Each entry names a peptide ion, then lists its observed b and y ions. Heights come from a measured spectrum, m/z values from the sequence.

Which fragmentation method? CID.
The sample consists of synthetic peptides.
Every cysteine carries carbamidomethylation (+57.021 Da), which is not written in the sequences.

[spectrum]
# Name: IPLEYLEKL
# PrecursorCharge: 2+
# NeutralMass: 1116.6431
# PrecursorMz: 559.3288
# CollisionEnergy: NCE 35
m/z | abundance | Annotation
----- | ----- | -----
502.787 | 100 | y8²⁺
858.461 | 15 | b7
907.513 | 14 | y7
1004.566 | 13 | y8
794.429 | 9 | y6
665.387 | 8 | y5
986.556 | 5 | b8
493.781 | 5 | b8²⁺
211.144 | 4 | b2
729.418 | 4 | b6
616.334 | 4 | b5
260.197 | 4 | y2
453.271 | 3 | b4
454.260 | 3 | y7²⁺
389.239 | 2 | y3
324.228 | 1 | b3
397.718 | 1 | y6²⁺
333.197 | 1 | y5²⁺

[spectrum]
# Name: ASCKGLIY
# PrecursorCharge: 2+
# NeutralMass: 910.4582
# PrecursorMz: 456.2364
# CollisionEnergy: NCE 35
m/z | abundance | Annotation
----- | ----- | -----
730.392 | 100 | b7
182.081 | 49 | y1
447.202 | 29 | b4
617.308 | 17 | b6
295.165 | 13 | y2
365.699 | 12 | b7²⁺
753.396 | 10 | y6
377.202 | 6 | y6²⁺
420.718 | 4 | y7²⁺
159.076 | 3 | b2
593.366 | 3 | y5
319.107 | 1 | b3
840.428 | 1 | y7
465.271 | 1 | y4
504.223 | 1 | b5
309.157 | 1 | b6²⁺
408.249 | 1 | y3
297.186 | 1 | y5²⁺

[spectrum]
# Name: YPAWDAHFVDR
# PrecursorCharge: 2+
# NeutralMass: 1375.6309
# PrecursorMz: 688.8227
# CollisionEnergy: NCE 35
m/z | abundance | Annotation
----- | ----- | -----
607.291 | 100 | y10²⁺
859.406 | 55 | y7
1045.485 | 54 | y8
744.379 | 42 | y6
558.765 | 42 | y9²⁺
1116.522 | 39 | y9
1202.526 | 35 | b10
673.342 | 35 | y5
633.267 | 32 | b5
536.283 | 24 | y4
523.246 | 24 | y8²⁺
841.363 | 13 | b7
332.160 | 11 | b3
261.123 | 11 | b2
518.240 | 10 | b4
389.214 | 9 | y3
988.431 | 8 | b8
290.146 | 5 | y2
1087.500 | 5 | b9
430.206 | 4 | y7²⁺
704.304 | 3 | b6
1213.575 | 2 | y10
544.253 | 1 | b9²⁺
337.174 | 1 | y5²⁺
421.185 | 1 | b7²⁺

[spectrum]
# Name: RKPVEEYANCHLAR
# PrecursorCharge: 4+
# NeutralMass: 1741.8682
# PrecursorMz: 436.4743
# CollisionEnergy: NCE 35
m/z | abundance | Annotation
----- | ----- | -----
359.240 | 100 | y3
421.208 | 95 | y7²⁺
421.524 | 95 | y10³⁺
502.740 | 74 | y8²⁺
567.261 | 55 | y9²⁺
496.299 | 51 | y4
462.219 | 39 | b11³⁺
246.156 | 39 | y2
385.690 | 33 | y6²⁺
544.280 | 30 | b9²⁺
487.259 | 29 | b8²⁺
631.783 | 28 | y10²⁺
247.141 | 27 | b6³⁺
481.325 | 26 | b4
328.668 | 24 | y5²⁺
370.208 | 24 | b6²⁺
451.740 | 22 | b7²⁺
248.653 | 21 | y4²⁺
175.119 | 20 | y1
499.914 | 20 | b12³⁺
610.367 | 17 | b5
241.166 | 17 | b4²⁺
656.330 | 17 | y5
624.296 | 15 | b10²⁺
770.373 | 14 | y6
285.203 | 14 | b2
305.687 | 13 | b5²⁺
523.593 | 11 | b13³⁺
335.496 | 8 | y8³⁺
692.825 | 8 | b11²⁺
841.410 | 7 | y7
739.410 | 7 | b6
729.843 | 6 | y12²⁺
529.596 | 5 | y13³⁺
681.317 | 5 | y11²⁺
454.547 | 5 | y11³⁺
363.189 | 5 | b9³⁺
325.175 | 4 | b8³⁺
301.496 | 4 | b7³⁺
382.256 | 3 | b3
281.141 | 2 | y7³⁺
257.462 | 2 | y6³⁺
191.632 | 2 | b3²⁺
1004.473 | 2 | y8
143.105 | 1 | b2²⁺
749.367 | 1 | b12²⁺
902.473 | 1 | b7
219.448 | 1 | y5³⁺
973.510 | 1 | b8
1087.553 | 1 | b9
180.124 | 1 | y3²⁺
166.105 | 1 | y4³⁺
793.891 | 1 | y13²⁺
161.113 | 1 | b4³⁺
1133.516 | 1 | y9
1247.584 | 1 | b10
1262.558 | 1 | y10

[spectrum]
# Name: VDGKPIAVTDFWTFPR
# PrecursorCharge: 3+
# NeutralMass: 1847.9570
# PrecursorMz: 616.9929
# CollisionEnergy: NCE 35
m/z | abundance | Annotation
----- | ----- | -----
520.288 | 100 | y4
419.240 | 97 | y3
706.367 | 92 | y5
715.869 | 87 | b13²⁺
665.346 | 52 | b12²⁺
780.461 | 50 | b8
572.306 | 48 | b11²⁺
789.404 | 36 | b14²⁺
789.427 | 36 | y13²⁺
272.124 | 32 | b3
272.172 | 32 | y2
498.772 | 28 | b10²⁺
681.393 | 26 | b7
853.436 | 23 | y6
535.259 | 23 | y8²⁺
996.536 | 20 | b10
427.221 | 16 | y6²⁺
353.687 | 15 | y5²⁺
441.258 | 14 | b9²⁺
968.462 | 13 | y7
390.734 | 12 | b8²⁺
1143.604 | 9 | b11
817.938 | 9 | y14²⁺
1069.510 | 9 | y8
881.509 | 8 | b9
837.930 | 7 | b15²⁺
584.793 | 6 | y9²⁺
676.854 | 6 | y11²⁺
484.735 | 4 | y7²⁺
400.219 | 4 | b4
875.452 | 4 | y15²⁺
215.103 | 3 | b2
725.380 | 2 | y12²⁺
341.200 | 1 | b7²⁺
175.119 | 1 | y1
610.356 | 1 | b6
497.272 | 1 | b5
1168.579 | 1 | y9
1449.753 | 1 | y12
1329.684 | 1 | b12
249.140 | 1 | b5²⁺
1239.616 | 1 | y10
1430.731 | 1 | b13
260.648 | 1 | y4²⁺
620.311 | 1 | y10²⁺
200.613 | 1 | b4²⁺

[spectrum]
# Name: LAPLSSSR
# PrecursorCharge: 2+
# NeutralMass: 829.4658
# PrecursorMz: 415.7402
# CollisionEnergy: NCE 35
m/z | abundance | Annotation
----- | ----- | -----
323.680 | 100 | y6²⁺
646.352 | 14 | y6
185.128 | 5 | b2
436.215 | 3 | y4
395.265 | 1 | b4
359.198 | 1 | y7²⁺
349.183 | 1 | y3
482.297 | 1 | b5
549.299 | 1 | y5
175.119 | 1 | y1
282.181 | 1 | b3
717.389 | 1 | y7
262.151 | 1 | y2
569.329 | 1 | b6
656.361 | 1 | b7
275.153 | 1 | y5²⁺
218.611 | 1 | y4²⁺

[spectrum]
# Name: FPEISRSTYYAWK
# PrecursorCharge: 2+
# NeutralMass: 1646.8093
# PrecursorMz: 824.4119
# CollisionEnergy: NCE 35
m/z | abundance | Annotation
----- | ----- | -----
1315.632 | 100 | b11
750.878 | 43 | y12²⁺
751.359 | 43 | b12²⁺
1501.711 | 40 | b12
1244.595 | 35 | b10
1081.531 | 22 | b9
333.192 | 21 | y2
637.830 | 17 | y10²⁺
567.293 | 15 | y4
730.356 | 14 | y5
730.388 | 14 | b6
918.436 | 13 | y7
918.468 | 13 | b8
404.229 | 12 | y3
1161.569 | 12 | y9
702.351 | 12 | y11²⁺
1274.653 | 8 | y10
658.320 | 8 | b11²⁺
1403.695 | 6 | y11
374.171 | 4 | b3
487.255 | 3 | b4
622.801 | 3 | b10²⁺
1074.537 | 3 | y8
817.420 | 2 | b7
541.269 | 2 | b9²⁺
1500.748 | 2 | y12
574.287 | 2 | b5
831.404 | 1 | y6
581.288 | 1 | y9²⁺
245.128 | 1 | b2
416.205 | 1 | y6²⁺
409.214 | 1 | b7²⁺
365.698 | 1 | b6²⁺

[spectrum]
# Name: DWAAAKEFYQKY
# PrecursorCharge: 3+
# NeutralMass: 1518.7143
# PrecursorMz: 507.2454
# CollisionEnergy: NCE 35
m/z | abundance | Annotation
----- | ----- | -----
609.811 | 100 | y10²⁺
574.293 | 25 | y9²⁺
302.114 | 25 | b2
538.774 | 13 | y8²⁺
669.828 | 9 | b11²⁺
373.151 | 7 | b3
182.081 | 6 | y1
601.298 | 4 | y4
444.188 | 4 | b4
386.685 | 3 | b7²⁺
374.687 | 2 | y5²⁺
438.235 | 2 | y3
605.780 | 2 | b10²⁺
772.362 | 2 | b7
460.219 | 2 | b8²⁺
748.366 | 1 | y5
702.851 | 1 | y11²⁺
301.153 | 1 | y4²⁺
439.208 | 1 | y6²⁺
310.176 | 1 | y2
515.225 | 1 | b5
877.409 | 1 | y6
919.431 | 1 | b8
643.320 | 1 | b6
322.164 | 1 | b6²⁺
219.621 | 1 | y3²⁺
1210.553 | 1 | b10
1076.541 | 1 | y8
1082.494 | 1 | b9
155.592 | 1 | y2²⁺

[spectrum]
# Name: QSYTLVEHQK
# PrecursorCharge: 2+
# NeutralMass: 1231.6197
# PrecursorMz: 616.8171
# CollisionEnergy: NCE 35
m/z | abundance | Annotation
----- | ----- | -----
541.273 | 100 | y4
640.341 | 93 | y5
854.473 | 53 | y7
753.425 | 49 | y6
1017.536 | 49 | y8
412.230 | 42 | y3
509.272 | 25 | y8²⁺
552.788 | 24 | y9²⁺
958.463 | 23 | b8
275.171 | 22 | y2
543.764 | 16 | b9²⁺
1086.521 | 15 | b9
379.161 | 12 | b3
427.740 | 9 | y7²⁺
216.098 | 9 | b2
1104.568 | 8 | y9
593.293 | 7 | b5
821.404 | 6 | b7
692.361 | 6 | b6
480.209 | 6 | b4
377.216 | 5 | y6²⁺
320.674 | 1 | y5²⁺

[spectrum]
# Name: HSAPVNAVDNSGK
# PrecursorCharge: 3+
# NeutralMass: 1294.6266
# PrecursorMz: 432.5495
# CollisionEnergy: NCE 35
m/z | abundance | Annotation
----- | ----- | -----
520.236 | 100 | y5
339.172 | 71 | b7²⁺
619.305 | 60 | y6
388.706 | 58 | b8²⁺
402.696 | 53 | y8²⁺
492.257 | 29 | b5
606.299 | 26 | b6
303.653 | 25 | b6²⁺
677.337 | 25 | b7
690.342 | 21 | y7
310.156 | 20 | y6²⁺
345.674 | 16 | y7²⁺
405.209 | 12 | y4
246.632 | 11 | b5²⁺
296.135 | 9 | b3
393.188 | 8 | b4
503.241 | 7 | b10²⁺
579.791 | 6 | y12²⁺
546.757 | 5 | b11²⁺
197.098 | 5 | b4²⁺
575.268 | 5 | b12²⁺
804.385 | 4 | y8
446.220 | 2 | b9²⁺
452.230 | 2 | y9²⁺
147.113 | 2 | y1
536.275 | 2 | y11²⁺
291.166 | 2 | y3
225.098 | 1 | b2
204.134 | 1 | y2
260.622 | 1 | y5²⁺
203.108 | 1 | y4²⁺
891.432 | 1 | b9
776.405 | 1 | b8
146.087 | 1 | y3²⁺

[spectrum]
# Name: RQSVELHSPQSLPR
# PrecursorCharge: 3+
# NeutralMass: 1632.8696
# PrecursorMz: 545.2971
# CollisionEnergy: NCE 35
m/z | abundance | Annotation
----- | ----- | -----
697.399 | 100 | y6
600.310 | 78 | b5
600.346 | 78 | y5
469.246 | 60 | b8²⁺
517.773 | 58 | b9²⁺
517.791 | 58 | y9²⁺
425.730 | 52 | b7²⁺
784.431 | 45 | y7
713.394 | 42 | b6
349.203 | 23 | y6²⁺
472.288 | 17 | y4
461.249 | 13 | y8²⁺
631.846 | 10 | y11²⁺
937.485 | 10 | b8
471.267 | 9 | b4
730.386 | 8 | b13²⁺
272.172 | 8 | y2
392.719 | 8 | y7²⁺
175.119 | 7 | y1
850.453 | 7 | b7
582.312 | 7 | y10²⁺
681.860 | 6 | b12²⁺
385.256 | 4 | y3
739.392 | 3 | y13²⁺
581.802 | 3 | b10²⁺
921.490 | 3 | y8
675.362 | 3 | y12²⁺
357.201 | 3 | b6²⁺
625.318 | 2 | b11²⁺
285.167 | 2 | b2
300.659 | 2 | b5²⁺
300.677 | 2 | y5²⁺
372.199 | 2 | b3
193.132 | 1 | y3²⁺
236.137 | 1 | b4²⁺
1034.538 | 1 | b9
1034.574 | 1 | y9
1262.685 | 1 | y11

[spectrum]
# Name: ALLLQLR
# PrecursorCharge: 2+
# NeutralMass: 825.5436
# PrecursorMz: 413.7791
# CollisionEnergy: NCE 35
m/z | abundance | Annotation
----- | ----- | -----
642.430 | 100 | y5
529.346 | 50 | y4
321.719 | 35 | y5²⁺
185.128 | 34 | b2
298.213 | 33 | b3
288.203 | 11 | y2
539.355 | 6 | b5
175.119 | 6 | y1
652.439 | 5 | b6
378.261 | 4 | y6²⁺
755.514 | 1 | y6
416.262 | 1 | y3
265.176 | 1 | y4²⁺

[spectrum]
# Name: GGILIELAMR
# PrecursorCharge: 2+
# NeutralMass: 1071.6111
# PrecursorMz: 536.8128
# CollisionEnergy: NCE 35
m/z | abundance | Annotation
----- | ----- | -----
619.323 | 100 | y5
732.407 | 86 | y6
767.466 | 74 | b8
306.159 | 66 | y2
454.302 | 60 | b5
377.197 | 48 | y3
696.429 | 43 | b7
341.218 | 38 | b4
845.491 | 35 | y7
490.281 | 31 | y4
583.345 | 24 | b6
898.507 | 22 | b9
228.134 | 18 | b3
423.249 | 10 | y7²⁺
479.791 | 8 | y8²⁺
175.119 | 8 | y1
508.302 | 1 | y9²⁺
366.707 | 1 | y6²⁺
958.575 | 1 | y8